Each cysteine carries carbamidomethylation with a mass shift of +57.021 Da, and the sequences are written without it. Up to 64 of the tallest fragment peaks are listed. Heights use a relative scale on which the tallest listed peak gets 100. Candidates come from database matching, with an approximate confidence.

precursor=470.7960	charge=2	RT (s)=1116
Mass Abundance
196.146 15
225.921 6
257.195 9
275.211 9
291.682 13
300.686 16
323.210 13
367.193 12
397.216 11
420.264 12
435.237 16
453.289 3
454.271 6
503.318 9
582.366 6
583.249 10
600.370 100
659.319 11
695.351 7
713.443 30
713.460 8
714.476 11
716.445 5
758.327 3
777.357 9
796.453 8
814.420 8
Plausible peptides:
1) QVIPIDKK (99%)
PTMs: none | Molecular formula: C43H77N11O12 | Monoisotopic mass: 939.5753 Da | Error: +2.3 ppm | Explained intensity: 53% | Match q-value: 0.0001 | Neutral mass: 939.577 Da | Residues whose order the peaks leave open: Q1-V2, I5-D6
Interpreted peaks: 257.195 [y2-H2O], 275.211 [y2], 291.682 [y5-H2O 2+], 300.686 [y5 2+], 323.210 [b3-H2O], 420.264 [b4-H2O], 503.318 [y4], 582.366 [y5-H2O], 600.370 [y5], 713.460 [y6]

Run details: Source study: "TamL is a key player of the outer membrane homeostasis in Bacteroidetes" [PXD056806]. organism=Flavobacterium johnsoniae. The protein sample was treated with trypsin for digestion. Spectra from timsTOF Pro.